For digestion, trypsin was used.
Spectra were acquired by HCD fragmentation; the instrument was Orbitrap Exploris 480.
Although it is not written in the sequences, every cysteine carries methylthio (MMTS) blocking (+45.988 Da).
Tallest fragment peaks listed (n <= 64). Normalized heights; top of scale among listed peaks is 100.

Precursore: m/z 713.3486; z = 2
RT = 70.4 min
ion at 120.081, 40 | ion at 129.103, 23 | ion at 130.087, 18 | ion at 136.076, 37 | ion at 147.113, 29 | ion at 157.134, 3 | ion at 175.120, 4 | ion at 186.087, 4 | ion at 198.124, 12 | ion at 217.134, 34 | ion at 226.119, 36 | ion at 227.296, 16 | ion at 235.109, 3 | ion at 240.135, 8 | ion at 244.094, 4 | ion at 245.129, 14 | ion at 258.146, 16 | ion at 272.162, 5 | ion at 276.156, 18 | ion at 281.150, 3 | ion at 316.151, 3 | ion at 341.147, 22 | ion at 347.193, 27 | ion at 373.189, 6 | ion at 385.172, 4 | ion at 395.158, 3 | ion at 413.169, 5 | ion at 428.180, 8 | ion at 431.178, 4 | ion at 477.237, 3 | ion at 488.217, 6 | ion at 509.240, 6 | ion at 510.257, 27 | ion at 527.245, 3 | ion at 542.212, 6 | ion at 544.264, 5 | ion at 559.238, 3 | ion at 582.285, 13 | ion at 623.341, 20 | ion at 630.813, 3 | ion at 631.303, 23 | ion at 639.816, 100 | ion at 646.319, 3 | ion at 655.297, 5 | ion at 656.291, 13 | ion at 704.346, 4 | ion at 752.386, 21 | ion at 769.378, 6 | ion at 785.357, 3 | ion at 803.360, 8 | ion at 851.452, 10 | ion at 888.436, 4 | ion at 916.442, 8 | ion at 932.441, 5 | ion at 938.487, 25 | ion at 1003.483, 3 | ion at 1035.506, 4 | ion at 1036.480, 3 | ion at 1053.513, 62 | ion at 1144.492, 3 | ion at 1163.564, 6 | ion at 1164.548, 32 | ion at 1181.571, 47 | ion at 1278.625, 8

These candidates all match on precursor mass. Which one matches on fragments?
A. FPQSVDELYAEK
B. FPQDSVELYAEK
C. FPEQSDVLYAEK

B, that is, FPQDSVELYAEK.

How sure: high
Peaks accounted for: 120.081 = Imm-F; 129.103 = y1-18; 130.087 = y1-17; 136.076 = Imm-Y; 147.113 = y1; 198.124 = PQ-28 internal; 217.134 = a2; 226.119 = PQ internal; 235.109 = YA internal; 244.094 = QD internal; 245.129 = b2; 258.146 = y2-18; 276.156 = y2; 316.151 = SVE internal; 341.147 = PQD internal; 347.193 = y3; 373.189 = b3; 428.180 = PQDS internal; 431.178 = DSVE internal; 477.237 = ELYA internal; 488.217 = b4; 510.257 = y4; 527.245 = PQDSV internal; 582.285 = y10-18(2+); 623.341 = y5; 630.813 = y11-18(2+); 631.303 = y11-17(2+); 639.816 = y11(2+); 656.291 = PQDSVE internal; 704.346 = precursor-18(2+); 752.386 = y6; 803.360 = b7; 851.452 = y7; 916.442 = b8; 938.487 = y8; 1035.506 = y9-18; 1036.480 = y9-17; 1053.513 = y9; 1163.564 = y10-18; 1164.548 = y10-17; 1181.571 = y10; 1278.625 = y11